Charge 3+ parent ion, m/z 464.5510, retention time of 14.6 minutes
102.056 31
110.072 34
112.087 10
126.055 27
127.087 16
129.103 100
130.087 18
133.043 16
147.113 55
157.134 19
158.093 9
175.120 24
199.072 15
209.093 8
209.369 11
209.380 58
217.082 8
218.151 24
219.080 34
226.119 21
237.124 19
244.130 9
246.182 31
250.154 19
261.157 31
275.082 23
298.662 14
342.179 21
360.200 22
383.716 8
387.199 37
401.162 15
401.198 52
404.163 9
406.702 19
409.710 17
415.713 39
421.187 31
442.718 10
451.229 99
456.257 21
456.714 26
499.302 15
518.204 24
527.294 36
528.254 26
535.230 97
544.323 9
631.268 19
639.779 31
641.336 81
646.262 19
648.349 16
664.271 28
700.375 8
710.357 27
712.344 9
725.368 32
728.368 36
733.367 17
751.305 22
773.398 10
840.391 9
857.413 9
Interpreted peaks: 102.06 imm. E | 112.09 imm. R-NH3 | 129.10 y1-H2O | 130.09 y1-NH3 | 133.04 imm. C(cam) | 147.11 y1 | 157.13 a2 | 244.13 y2-NH3 | 261.16 y2 | 404.16 y3-NH3 | 421.19 y3 | 456.26 b4 | 499.30 a5 | 518.20 y4-NH3 | 527.29 b5 | 535.23 y4 | 631.27 y11-NH3(2+) | 639.78 y11(2+) | 641.34 b6 | 646.26 y5-H2O | 664.27 y5 | 700.38 a7 | 710.36 b7-H2O | 728.37 b7 | 751.31 y6 | 840.39 b8-NH3 | 857.41 b8
Top hit: LARDANSENC(cam)NK
Confidence in the match: 99%
Modified residues: carbamidomethylation on C10
Molecular formula: C53H90N20O22S
Calculated monoisotopic mass: 1390.6259 Da
Precursor mass error: +3.8 ppm
Bonds covered: 9 of 11

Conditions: The origin of the sample is Homo sapiens. enzyme=trypsin. Fragmentation | HCD.